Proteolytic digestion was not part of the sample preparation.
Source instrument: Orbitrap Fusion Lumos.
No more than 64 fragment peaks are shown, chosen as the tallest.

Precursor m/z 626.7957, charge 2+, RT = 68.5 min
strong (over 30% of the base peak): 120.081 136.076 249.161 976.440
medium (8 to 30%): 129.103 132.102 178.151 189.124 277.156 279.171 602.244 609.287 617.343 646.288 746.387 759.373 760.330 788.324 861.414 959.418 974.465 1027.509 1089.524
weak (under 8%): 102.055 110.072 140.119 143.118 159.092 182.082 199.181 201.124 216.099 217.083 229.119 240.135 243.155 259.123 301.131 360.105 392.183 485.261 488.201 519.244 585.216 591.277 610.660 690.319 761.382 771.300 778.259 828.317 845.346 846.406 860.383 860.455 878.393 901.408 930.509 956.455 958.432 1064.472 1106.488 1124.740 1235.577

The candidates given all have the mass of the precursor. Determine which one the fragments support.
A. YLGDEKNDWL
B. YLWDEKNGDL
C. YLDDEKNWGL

It is C, YLDDEKNWGL. b and y ions matched in the spectrum: 4 for A, 4 for B and 11 for C.

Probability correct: 99%
Peaks accounted for: 102.055 = imm E | 132.102 = y(1) | 136.076 = imm Y | 159.092 = imm W | 189.124 = y(2) | 201.124 = int LD-CO | 229.119 = int LD | 249.161 = a(2) | 277.156 = b(2) | 301.131 = int NW | 360.105 = int DDE | 392.183 = b(3) | 488.201 = int DDEK | 617.343 = y(5) | 746.387 = y(6) | 860.383 = b(7)-H2O | 861.414 = y(7) | 878.393 = b(7) | 958.432 = y(8)-H2O | 959.418 = y(8)-NH3 | 976.440 = y(8) | 1064.472 = b(8) | 1089.524 = y(9)